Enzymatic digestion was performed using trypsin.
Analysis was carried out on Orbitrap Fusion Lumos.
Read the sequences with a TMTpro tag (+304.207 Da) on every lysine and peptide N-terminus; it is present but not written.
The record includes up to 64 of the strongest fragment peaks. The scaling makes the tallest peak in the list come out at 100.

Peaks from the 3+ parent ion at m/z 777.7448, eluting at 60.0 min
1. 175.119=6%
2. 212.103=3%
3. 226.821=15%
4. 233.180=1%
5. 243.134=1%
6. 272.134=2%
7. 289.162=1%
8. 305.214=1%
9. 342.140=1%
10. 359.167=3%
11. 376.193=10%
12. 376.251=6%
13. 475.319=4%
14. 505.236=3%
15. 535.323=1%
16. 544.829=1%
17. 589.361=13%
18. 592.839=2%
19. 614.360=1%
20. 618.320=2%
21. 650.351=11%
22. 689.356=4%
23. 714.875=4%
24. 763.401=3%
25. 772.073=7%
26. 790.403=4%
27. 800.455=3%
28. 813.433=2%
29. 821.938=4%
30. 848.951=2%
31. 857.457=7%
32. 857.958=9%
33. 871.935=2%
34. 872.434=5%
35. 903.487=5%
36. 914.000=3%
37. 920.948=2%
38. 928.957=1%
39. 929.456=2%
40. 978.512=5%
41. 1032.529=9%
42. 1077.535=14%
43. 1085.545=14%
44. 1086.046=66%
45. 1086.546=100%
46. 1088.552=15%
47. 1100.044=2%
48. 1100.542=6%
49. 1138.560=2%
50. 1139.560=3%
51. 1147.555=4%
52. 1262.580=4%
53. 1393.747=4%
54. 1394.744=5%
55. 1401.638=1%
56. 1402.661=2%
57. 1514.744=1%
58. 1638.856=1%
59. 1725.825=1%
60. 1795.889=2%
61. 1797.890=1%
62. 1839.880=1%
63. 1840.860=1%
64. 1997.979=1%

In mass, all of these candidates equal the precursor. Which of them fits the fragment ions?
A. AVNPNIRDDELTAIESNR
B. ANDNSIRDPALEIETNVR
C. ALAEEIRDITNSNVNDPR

Candidate A. Matched b and y ions by option: 25 for A, 5 for B and 3 for C.

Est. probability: 0.99
Assigned peaks: 175.12 is y1; 272.13 is y2-NH3; 289.16 is y2; 305.21 is whole tag; 359.17 is y3-NH3; 376.19 is y3; 376.25 is b1; 475.32 is b2; 505.24 is y4; 535.32 is b7^2+; 589.36 is b3; 592.84 is b8^2+; 618.32 is y5; 650.35 is b9^2+; 689.36 is y6; 714.88 is b10^2+; 772.07 is precursor-NH3^3+; 790.40 is y7; 800.46 is b5; 821.94 is b12^2+; 848.95 is b13-NH3^2+; 857.46 is b13^2+; 857.96 is b13^2+ 13C; 871.94 is y15^2+; 903.49 is y8; 914.00 is b14^2+; 928.96 is y16^2+; 929.46 is y16^2+ 13C; 978.51 is b15^2+; 1032.53 is y9; 1147.56 is y10; 1262.58 is y11; 1514.74 is y13-NH3; 1725.83 is y15-NH3; 1839.88 is y16-NH3